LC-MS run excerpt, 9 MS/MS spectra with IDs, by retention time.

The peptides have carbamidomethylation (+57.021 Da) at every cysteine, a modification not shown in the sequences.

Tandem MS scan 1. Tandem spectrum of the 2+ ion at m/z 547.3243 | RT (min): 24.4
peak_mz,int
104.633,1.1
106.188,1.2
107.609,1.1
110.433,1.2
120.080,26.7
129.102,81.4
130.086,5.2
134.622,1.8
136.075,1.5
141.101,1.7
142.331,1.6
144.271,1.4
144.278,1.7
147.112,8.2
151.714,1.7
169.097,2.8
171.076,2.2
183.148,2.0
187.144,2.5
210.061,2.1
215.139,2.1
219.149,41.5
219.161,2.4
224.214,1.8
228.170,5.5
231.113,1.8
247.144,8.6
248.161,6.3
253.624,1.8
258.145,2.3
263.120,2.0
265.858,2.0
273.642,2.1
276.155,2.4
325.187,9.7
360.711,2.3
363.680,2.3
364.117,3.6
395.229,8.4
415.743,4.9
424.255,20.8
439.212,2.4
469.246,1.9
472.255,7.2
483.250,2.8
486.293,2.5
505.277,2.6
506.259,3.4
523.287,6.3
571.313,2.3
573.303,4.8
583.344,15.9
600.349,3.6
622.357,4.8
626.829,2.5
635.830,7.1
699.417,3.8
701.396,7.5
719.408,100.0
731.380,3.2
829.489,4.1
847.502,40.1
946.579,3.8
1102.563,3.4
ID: FVKPVQFTK [99%]
Assignments:
147.112,y1
248.161,y2
395.229,y3
523.287,y4
622.357,y5
719.408,y6
847.502,y7
424.255,y7^2+
946.579,y8
247.144,b2
699.417,b6
129.102,y1-H2O
130.086,y1-NH3
505.277,y4-H2O
506.259,y4-NH3
701.396,y6-H2O
829.489,y7-H2O
415.743,y7-NH3^2+
219.149,a2
228.170,int VK
325.187,int PVQ
472.255,int PVQF
573.303,int PVQFT
120.080,immonium F

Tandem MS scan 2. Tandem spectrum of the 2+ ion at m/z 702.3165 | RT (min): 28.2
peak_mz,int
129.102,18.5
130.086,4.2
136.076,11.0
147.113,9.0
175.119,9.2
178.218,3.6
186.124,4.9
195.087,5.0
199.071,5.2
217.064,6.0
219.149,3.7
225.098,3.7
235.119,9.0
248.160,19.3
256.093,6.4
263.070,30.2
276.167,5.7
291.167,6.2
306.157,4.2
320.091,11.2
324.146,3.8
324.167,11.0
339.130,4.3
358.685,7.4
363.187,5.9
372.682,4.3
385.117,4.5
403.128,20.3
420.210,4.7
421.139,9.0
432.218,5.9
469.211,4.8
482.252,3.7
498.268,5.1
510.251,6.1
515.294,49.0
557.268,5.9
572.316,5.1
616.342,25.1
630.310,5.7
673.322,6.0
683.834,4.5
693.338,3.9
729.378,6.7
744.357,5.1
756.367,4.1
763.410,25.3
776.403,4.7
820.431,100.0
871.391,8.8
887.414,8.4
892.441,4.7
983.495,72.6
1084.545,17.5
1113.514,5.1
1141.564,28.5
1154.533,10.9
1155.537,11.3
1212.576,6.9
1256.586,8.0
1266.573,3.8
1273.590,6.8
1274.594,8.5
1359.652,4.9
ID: M[Oxidation]DGTYGFTPAATR [99%]
Assignments:
175.119,y1
276.167,y2
515.294,y5
616.342,y6
763.410,y7
820.431,y8
983.495,y9
1084.545,y10
1141.564,y11
1256.586,y12
263.070,b2
320.091,b3
421.139,b4
498.268,y5-NH3
199.071,b2-CH4SO
256.093,b3-CH4SO
403.128,b4-H2O
469.211,int TYGF
136.076,immonium Y
Apparently also in the isolation window: KGETVDVYFDTK, charge 2, m/z 701.35; its peaks: y1 147.113, b2 186.124, y2 248.160, y3 363.187, b6 630.310, y5 673.322, b7 729.378, y7 887.414, b8 892.441, b10 1154.533, y11 1273.590

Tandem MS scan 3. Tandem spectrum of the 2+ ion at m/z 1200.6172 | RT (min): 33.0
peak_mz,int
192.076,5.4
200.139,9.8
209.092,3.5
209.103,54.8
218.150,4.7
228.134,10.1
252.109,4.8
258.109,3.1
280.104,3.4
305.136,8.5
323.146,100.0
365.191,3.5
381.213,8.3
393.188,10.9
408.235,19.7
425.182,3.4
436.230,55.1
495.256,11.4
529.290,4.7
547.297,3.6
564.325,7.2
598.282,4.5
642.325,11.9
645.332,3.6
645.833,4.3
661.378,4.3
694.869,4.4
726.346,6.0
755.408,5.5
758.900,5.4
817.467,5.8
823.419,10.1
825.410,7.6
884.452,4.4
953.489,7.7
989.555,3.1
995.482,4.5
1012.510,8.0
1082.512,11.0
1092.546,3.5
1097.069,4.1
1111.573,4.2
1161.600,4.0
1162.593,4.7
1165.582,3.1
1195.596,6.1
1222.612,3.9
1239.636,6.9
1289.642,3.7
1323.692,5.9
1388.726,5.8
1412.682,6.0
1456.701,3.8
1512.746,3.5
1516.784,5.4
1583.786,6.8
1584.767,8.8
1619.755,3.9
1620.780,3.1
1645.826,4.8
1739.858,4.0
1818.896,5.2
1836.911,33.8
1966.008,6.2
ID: AHNIKPGVATGDQVQEIFNYAK [99%]
Assignments:
218.150,y2
381.213,y3
495.256,y4
642.325,y5
755.408,y6
884.452,y7
1012.510,y8
1111.573,y9
1239.636,y10
1739.858,y16
1836.911,y17
209.103,b2
323.146,b3
436.230,b4
564.325,b5
661.378,b6
817.467,b8
989.555,b10
1161.600,b12
645.332,b13^2+
1388.726,b14
694.869,b14^2+
1516.784,b15
758.900,b15^2+
1645.826,b16
823.419,b16^2+
953.489,b18^2+
200.139,y2-H2O
995.482,y8-NH3
1222.612,y10-NH3
1818.896,y17-H2O
305.136,b3-H2O
547.297,b5-NH3
408.235,a4
228.134,int NI
252.109,int HN
258.109,int QE
365.191,int HNI
425.182,int FNY
645.833,b13^2+ isotope

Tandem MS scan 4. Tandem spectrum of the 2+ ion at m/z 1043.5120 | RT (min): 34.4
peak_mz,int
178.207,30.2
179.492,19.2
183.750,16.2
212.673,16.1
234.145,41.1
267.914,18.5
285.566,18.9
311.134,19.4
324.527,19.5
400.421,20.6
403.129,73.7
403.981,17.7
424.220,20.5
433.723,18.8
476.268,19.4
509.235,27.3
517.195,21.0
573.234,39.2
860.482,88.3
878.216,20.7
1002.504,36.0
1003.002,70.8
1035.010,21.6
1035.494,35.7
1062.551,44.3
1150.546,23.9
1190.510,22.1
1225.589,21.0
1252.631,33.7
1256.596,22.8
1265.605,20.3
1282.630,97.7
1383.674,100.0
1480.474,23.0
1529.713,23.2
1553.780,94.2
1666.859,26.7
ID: QSGM[Oxidation]LGLTGYSDLRDIESK [99%]
Assignments:
234.145,y2
476.268,y4
860.482,y7
1062.551,y9
1225.589,y10
1282.630,y11
1383.674,y12
1553.780,y14
1666.859,y15
1265.605,y11-NH3
403.129,b4-NH3
573.234,b6-NH3

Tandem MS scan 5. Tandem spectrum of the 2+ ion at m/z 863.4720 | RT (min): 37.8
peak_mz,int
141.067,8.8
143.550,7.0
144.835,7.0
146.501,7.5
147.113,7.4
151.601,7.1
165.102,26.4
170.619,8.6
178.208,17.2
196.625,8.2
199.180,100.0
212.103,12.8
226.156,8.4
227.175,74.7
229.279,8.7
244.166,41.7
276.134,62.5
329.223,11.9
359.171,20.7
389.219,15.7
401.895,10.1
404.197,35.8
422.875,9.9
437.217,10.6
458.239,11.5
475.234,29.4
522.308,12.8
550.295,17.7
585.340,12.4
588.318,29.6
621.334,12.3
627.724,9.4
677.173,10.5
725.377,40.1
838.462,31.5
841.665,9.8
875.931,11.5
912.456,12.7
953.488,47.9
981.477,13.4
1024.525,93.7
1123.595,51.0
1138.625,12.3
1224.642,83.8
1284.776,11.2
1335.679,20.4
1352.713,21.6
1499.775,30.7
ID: IIFQTVADLHIACPK [99%]
Assignments:
147.113,y1
244.166,y2
404.197,y3
475.234,y4
588.318,y5
725.377,y6
838.462,y7
953.488,y8
1024.525,y9
1123.595,y10
1224.642,y11
1499.775,y13
227.175,b2
1138.625,b10
226.156,y2-H2O
1335.679,y12-NH3
585.340,b5-H2O
199.180,a2
276.134,int FQ
389.219,int IFQ
437.217,int ADLH

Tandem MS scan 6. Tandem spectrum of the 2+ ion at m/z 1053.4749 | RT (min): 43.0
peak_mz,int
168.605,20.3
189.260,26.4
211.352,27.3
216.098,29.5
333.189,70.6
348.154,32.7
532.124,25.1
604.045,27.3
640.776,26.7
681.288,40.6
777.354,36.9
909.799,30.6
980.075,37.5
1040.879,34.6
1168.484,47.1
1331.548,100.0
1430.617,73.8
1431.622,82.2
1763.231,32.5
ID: NTFEAIVYDEFGNASDASR [90%]
Assignments:
333.189,y3
777.354,y8
1168.484,y11
1331.548,y12
1430.617,y13
216.098,b2
348.154,int FEA
1431.622,y13 isotope

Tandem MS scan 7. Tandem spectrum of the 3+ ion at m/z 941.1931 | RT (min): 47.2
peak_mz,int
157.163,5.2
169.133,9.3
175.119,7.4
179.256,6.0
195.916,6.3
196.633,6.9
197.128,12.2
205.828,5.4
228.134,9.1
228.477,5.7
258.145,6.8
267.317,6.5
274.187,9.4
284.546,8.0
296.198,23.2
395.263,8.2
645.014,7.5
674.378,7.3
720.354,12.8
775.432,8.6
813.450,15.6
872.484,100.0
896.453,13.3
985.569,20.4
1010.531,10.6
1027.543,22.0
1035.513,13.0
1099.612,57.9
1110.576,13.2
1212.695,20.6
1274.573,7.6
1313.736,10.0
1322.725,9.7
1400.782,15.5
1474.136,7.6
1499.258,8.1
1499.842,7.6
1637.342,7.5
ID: DVKNNEITIPVVVSTINLPTVTAEVR [90%]
Assignments:
175.119,y1
274.187,y2
674.378,y6
775.432,y7
872.484,y8
985.569,y9
1099.612,y10
1212.695,y11
1313.736,y12
1400.782,y13
1499.842,y14
1027.543,b9
1322.725,b12
896.453,b8-H2O
169.133,int PV-CO
197.128,int PV
228.134,int IN
296.198,int PVV
395.263,int PVVV

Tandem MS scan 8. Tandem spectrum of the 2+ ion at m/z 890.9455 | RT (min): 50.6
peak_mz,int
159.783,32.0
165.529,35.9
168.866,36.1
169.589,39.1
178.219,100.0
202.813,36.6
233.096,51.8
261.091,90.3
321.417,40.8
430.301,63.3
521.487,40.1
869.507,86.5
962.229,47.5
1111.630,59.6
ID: MEFDFLEPLNDGILK [90%]
Assignments:
430.301,y4
869.507,y8
1111.630,y10
261.091,b2
233.096,a2

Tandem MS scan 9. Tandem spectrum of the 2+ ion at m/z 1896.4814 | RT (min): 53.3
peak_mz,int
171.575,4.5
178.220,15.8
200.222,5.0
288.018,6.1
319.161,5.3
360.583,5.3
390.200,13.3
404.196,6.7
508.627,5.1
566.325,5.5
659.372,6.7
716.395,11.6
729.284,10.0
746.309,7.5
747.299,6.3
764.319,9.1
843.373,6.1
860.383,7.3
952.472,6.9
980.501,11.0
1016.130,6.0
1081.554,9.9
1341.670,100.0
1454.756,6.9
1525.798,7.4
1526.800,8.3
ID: NDSGTFAALPLTLTNGAQPVNLAAIPYTTYGGLVAGDK [90%]
Assignments:
319.161,y3
390.200,y4
659.372,y7
716.395,y8
980.501,y10
1081.554,y11
1341.670,y13
1454.756,y14
1525.798,y15
764.319,b8
746.309,b8-H2O
747.299,b8-NH3
860.383,b9-NH3
1526.800,y15 isotope

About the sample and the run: Sample source (organism): Flavobacterium johnsoniae UW101. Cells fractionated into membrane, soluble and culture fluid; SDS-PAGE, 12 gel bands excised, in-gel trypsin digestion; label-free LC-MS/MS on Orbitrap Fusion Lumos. Conditions of this sample: strain: UW101; extract: SDS-PAGE gel bands, trypsin digest. Digestion was done with trypsin. The instrument used was Orbitrap Fusion Lumos.